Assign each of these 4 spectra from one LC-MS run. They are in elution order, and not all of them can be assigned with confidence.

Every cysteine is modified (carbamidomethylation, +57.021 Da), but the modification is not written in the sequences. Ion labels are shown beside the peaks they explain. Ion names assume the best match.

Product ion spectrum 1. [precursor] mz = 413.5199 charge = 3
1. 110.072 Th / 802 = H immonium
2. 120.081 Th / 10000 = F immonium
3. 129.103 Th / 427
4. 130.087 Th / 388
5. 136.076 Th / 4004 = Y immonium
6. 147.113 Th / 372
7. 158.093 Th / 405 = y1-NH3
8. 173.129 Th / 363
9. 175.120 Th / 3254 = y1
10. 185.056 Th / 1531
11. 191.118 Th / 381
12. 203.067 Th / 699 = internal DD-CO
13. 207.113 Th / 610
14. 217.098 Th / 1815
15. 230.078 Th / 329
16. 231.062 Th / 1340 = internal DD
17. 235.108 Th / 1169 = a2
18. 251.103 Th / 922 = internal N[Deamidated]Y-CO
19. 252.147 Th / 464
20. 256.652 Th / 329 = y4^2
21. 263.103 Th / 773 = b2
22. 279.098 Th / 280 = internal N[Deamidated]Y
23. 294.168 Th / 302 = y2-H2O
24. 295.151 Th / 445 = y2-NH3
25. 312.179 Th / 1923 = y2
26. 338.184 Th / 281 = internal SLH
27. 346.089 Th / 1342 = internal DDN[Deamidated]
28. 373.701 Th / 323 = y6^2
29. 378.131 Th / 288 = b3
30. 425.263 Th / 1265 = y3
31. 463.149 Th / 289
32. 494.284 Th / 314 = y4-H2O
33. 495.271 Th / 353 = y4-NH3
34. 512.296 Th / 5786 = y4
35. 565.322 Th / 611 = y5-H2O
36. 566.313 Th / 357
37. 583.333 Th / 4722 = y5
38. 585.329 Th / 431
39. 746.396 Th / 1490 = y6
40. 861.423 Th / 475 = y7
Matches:
  FDDN[Deamidated]YASLHR | 0.99
Organism: Homo sapiens

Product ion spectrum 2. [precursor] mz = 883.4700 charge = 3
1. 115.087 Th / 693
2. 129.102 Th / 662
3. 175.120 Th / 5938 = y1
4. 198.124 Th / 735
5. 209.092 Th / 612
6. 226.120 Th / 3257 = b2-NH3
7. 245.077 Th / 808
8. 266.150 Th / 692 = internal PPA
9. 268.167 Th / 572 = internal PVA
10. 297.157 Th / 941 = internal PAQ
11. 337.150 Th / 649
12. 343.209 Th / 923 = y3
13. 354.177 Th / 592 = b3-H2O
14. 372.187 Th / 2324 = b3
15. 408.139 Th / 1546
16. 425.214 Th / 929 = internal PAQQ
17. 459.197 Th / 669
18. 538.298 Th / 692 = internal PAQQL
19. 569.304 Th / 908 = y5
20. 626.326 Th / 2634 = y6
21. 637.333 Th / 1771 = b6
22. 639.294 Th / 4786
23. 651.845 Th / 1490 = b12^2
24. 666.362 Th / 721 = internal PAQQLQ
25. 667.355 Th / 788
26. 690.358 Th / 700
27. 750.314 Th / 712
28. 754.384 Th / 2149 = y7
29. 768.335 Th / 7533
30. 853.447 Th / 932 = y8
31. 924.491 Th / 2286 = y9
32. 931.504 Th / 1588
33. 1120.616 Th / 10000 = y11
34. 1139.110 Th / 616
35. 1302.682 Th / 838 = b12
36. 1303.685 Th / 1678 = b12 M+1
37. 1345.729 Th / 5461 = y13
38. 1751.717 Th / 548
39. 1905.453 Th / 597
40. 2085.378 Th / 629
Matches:
  NKEPPAPAQQLQPQPVAVQGPEPAR selected as M+1 | 0.90
Organism: Homo sapiens

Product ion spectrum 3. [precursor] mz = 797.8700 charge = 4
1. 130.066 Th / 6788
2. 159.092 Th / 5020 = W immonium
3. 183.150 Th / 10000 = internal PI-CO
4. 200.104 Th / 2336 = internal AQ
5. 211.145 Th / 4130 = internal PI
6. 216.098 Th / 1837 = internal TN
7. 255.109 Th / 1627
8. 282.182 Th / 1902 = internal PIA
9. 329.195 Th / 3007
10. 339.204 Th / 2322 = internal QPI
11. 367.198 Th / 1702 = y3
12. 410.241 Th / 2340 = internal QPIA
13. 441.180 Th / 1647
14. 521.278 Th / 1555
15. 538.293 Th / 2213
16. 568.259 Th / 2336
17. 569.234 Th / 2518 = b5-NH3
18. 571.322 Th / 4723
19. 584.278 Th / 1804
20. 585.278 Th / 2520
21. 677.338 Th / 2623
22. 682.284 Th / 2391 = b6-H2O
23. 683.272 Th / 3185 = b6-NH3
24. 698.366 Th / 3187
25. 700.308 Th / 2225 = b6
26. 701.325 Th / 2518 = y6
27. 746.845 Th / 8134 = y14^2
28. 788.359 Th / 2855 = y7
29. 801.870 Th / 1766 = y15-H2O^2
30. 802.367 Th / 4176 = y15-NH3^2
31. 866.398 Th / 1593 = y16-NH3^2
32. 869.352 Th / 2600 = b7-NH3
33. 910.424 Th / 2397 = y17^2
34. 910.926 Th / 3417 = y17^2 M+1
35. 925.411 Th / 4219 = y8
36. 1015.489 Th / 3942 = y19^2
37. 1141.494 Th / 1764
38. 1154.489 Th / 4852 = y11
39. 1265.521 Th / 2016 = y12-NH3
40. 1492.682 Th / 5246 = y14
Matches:
  QTNNQNWGSQPIAQQPLQGGDHSGNYGYK selected as M+1 | 0.80
  QTNNQNWGSQ[Deamidated]PIAQQPLQGGDHSGNYGYK | 0.10
A deamidated peptide is hard to tell from a heavier isotope of the unmodified one.
Organism: Homo sapiens

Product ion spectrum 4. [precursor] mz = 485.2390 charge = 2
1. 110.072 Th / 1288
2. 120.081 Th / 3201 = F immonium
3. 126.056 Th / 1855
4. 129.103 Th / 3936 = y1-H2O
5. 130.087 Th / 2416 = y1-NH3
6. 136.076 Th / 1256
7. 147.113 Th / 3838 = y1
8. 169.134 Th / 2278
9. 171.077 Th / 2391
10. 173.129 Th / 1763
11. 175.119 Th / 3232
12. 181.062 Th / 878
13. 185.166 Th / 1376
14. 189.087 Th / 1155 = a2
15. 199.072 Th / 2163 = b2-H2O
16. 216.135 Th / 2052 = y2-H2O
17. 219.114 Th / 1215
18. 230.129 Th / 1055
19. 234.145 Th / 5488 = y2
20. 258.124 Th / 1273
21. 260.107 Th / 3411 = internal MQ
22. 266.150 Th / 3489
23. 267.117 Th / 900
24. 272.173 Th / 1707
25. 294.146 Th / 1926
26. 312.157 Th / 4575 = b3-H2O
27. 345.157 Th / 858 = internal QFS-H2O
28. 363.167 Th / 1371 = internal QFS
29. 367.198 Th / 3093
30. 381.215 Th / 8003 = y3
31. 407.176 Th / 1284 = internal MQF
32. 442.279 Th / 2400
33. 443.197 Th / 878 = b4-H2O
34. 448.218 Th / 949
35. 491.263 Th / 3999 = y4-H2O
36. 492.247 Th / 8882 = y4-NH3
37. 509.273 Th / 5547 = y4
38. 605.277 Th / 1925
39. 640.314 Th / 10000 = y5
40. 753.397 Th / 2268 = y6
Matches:
  ESLMQFSK | 0.99
Organism: Homo sapiens

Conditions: The sample comes from Homo sapiens. Peptides were produced with trypsin as the protease. Fragmentation | HCD.